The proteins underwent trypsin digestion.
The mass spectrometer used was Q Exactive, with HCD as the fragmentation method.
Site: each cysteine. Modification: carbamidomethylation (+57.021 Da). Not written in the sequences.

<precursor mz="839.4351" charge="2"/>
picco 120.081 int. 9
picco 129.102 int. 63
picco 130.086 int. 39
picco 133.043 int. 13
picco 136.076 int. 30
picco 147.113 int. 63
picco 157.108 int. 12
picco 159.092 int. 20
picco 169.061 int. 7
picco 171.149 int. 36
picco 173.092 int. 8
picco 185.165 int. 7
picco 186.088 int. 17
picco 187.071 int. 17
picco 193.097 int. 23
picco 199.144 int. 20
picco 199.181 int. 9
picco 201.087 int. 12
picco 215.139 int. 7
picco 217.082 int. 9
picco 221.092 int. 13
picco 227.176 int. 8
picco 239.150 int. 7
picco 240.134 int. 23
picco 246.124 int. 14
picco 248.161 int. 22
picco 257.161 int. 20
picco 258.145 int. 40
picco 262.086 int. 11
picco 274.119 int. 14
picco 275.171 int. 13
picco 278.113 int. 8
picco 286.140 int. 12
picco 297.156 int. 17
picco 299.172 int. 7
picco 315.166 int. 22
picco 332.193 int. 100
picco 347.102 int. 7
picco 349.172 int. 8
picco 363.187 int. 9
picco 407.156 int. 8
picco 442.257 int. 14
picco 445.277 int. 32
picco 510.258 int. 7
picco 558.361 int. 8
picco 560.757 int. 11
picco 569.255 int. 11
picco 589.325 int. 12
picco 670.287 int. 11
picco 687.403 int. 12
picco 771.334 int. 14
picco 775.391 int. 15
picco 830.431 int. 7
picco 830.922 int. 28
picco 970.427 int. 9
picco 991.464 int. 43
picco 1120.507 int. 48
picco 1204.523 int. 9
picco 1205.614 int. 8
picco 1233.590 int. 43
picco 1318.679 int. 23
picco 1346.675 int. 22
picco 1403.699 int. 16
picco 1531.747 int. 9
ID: RWVFGETDELIGQK
Conf.: 0.99
Modified residues: none
Elemental formula: C76H116N20O23
Share of listed intensity explained: 66%
Bond coverage: 9 of 13
Order not shown by the fragments: R1-V3, G5-E6, T7-D8
Annotated peaks:
picco 120.081 int. 9 "F immonium"
picco 129.102 int. 63 "y_1-H2O+"
picco 130.086 int. 39 "y_1-NH3+"
picco 133.043 int. 13 "none"
picco 136.076 int. 30 "none"
picco 147.113 int. 63 "y_1+"
picco 157.108 int. 12 "none"
picco 159.092 int. 20 "W immonium"
picco 169.061 int. 7 "int(GE-H2O)"
picco 171.149 int. 36 "none"
picco 173.092 int. 8 "none"
picco 185.165 int. 7 "none"
picco 186.088 int. 17 "int(GQ)"
picco 187.071 int. 17 "int(GE)"
picco 193.097 int. 23 "none"
picco 199.144 int. 20 "none"
picco 199.181 int. 9 "int(LI-CO)"
picco 201.087 int. 12 "none"
picco 215.139 int. 7 "none"
picco 217.082 int. 9 "int(TD)"
picco 221.092 int. 13 "none"
picco 227.176 int. 8 "int(LI)"
picco 239.150 int. 7 "none"
picco 240.134 int. 23 "none"
picco 246.124 int. 14 "none"
picco 248.161 int. 22 "none"
picco 257.161 int. 20 "y_2-H2O+"
picco 258.145 int. 40 "y_2-NH3+"
picco 262.086 int. 11 "none"
picco 274.119 int. 14 "none"
picco 275.171 int. 13 "y_2+"
picco 278.113 int. 8 "none"
picco 286.140 int. 12 "none"
picco 297.156 int. 17 "none"
picco 299.172 int. 7 "int(IGQ)"
picco 315.166 int. 22 "y_3-NH3+"
picco 332.193 int. 100 "y_3+"
picco 347.102 int. 7 "none"
picco 349.172 int. 8 "none"
picco 363.187 int. 9 "none"
picco 407.156 int. 8 "none"
picco 442.257 int. 14 "b_3+"
picco 445.277 int. 32 "y_4+"
picco 510.258 int. 7 "none"
picco 558.361 int. 8 "y_5+"
picco 560.757 int. 11 "b_9++"
picco 569.255 int. 11 "none"
picco 589.325 int. 12 "b_4+"
picco 670.287 int. 11 "none"
picco 687.403 int. 12 "y_6+"
picco 771.334 int. 14 "none"
picco 775.391 int. 15 "b_6+"
picco 830.431 int. 7 "parent-H2O++"
picco 830.922 int. 28 "parent-NH3++"
picco 970.427 int. 9 "none"
picco 991.464 int. 43 "b_8+"
picco 1120.507 int. 48 "b_9+"
picco 1204.523 int. 9 "none"
picco 1205.614 int. 8 "none"
picco 1233.590 int. 43 "b_10+"
picco 1318.679 int. 23 "a_11+"
picco 1346.675 int. 22 "b_11+"
picco 1403.699 int. 16 "b_12+"
picco 1531.747 int. 9 "b_13+"